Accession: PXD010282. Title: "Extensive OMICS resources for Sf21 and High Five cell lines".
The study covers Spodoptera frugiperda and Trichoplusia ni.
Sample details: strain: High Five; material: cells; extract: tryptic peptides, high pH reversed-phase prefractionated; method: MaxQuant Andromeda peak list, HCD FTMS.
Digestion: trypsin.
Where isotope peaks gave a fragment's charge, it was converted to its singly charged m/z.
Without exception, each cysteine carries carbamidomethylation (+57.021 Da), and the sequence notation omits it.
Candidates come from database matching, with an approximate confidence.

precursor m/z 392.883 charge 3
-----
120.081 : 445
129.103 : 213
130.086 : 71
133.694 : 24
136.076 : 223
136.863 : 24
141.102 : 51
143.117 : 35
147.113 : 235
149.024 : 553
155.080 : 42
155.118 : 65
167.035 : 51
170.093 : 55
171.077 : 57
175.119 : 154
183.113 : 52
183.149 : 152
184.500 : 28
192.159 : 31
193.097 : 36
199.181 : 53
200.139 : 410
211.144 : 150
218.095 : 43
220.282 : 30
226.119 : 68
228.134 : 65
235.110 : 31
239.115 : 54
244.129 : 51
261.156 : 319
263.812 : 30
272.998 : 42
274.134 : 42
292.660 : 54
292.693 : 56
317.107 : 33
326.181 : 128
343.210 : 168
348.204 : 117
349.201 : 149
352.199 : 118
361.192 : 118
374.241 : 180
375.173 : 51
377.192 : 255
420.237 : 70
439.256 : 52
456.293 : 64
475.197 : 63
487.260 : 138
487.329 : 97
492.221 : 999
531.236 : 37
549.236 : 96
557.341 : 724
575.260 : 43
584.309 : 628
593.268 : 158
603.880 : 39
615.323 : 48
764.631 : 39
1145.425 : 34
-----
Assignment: RGYDTPLLNK
Certainty: 75%
Other contenders: RGYDTPILNK (prob. 25%)
I/L variants: identical fragment masses.
Fragment assignments (first sequence):
ion	m/z
y_1	147.11
y_2	261.16
y_3	374.24
y_4	487.33
y_5^2	292.69
b_3	377.19
b_4	492.22
b_5	593.27
y_1-H2O	129.10
y_1-NH3	130.09
y_2-NH3	244.13
b_4-NH3	475.20
b_5-H2O	575.26
a_3	349.20
imm. Y	136.08